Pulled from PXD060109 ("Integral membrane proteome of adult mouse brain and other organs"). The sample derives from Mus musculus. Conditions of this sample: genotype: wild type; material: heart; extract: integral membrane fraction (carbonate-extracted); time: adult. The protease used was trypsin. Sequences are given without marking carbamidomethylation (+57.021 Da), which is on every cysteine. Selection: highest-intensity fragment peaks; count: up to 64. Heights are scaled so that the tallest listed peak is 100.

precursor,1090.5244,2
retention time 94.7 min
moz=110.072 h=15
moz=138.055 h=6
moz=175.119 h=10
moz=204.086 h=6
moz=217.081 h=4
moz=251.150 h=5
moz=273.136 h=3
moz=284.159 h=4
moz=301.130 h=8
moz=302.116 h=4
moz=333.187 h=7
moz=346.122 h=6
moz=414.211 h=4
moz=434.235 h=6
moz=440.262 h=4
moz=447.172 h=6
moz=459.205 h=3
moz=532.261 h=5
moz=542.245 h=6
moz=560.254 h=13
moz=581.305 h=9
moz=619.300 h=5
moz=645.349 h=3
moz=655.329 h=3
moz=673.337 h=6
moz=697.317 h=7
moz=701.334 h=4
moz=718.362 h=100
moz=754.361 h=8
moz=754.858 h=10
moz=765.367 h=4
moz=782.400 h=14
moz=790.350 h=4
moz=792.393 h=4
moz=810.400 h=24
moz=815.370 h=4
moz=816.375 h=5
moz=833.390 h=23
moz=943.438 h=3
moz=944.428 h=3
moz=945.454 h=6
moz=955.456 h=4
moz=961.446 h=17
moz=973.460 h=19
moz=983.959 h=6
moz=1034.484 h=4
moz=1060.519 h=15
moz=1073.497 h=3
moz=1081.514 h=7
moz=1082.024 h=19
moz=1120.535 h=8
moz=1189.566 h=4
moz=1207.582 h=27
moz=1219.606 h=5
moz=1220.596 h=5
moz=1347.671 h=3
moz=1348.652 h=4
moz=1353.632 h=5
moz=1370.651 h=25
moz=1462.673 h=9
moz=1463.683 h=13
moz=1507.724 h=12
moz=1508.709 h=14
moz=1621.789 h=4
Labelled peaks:
mz,ion
175.119,y1
333.187,y3
434.235,y4
581.305,y5
718.362,y6
833.390,y7
961.446,y8
1060.519,y9
1207.582,y10
1370.651,y11
1507.724,y12
754.361,y12++
560.254,b5
673.337,b6
810.400,b7
973.460,b8
1120.535,b9
1219.606,b10
1347.671,b11
1462.673,b12
701.334,y6-NH3
815.370,y7-H2O
816.375,y7-NH3
943.438,y8-H2O
944.428,y8-NH3
1189.566,y10-H2O
1353.632,y11-NH3
284.159,b3-H2O
542.245,b5-H2O
655.329,b6-H2O
792.393,b7-H2O
955.456,b8-H2O
532.261,a5
645.349,a6
782.400,a7
1081.514,prec-H2O++
1082.024,prec-NH3++
217.081,internal SE
251.150,internal LH
273.136,internal HY-CO
301.130,internal HY
346.122,internal SEE
414.211,internal LHY
447.172,internal TSEE
459.205,internal SEEL
110.072,imm. H
754.858,y12++ 13C
1463.683,b12 13C
Best match: ITSEELHYFVQN[Deamidated]HFTSAR
Match confidence: 99%
Other candidates: none found
Modified residues: deamidation on N12 | Molecular formula: C98H142N26O31 | Precursor error: +0.4 ppm | Intensity explained: 86% | Bonds covered: 12 of 17 | Species: Mus musculus | Stretches of unproven order: I1-E5, S16-A17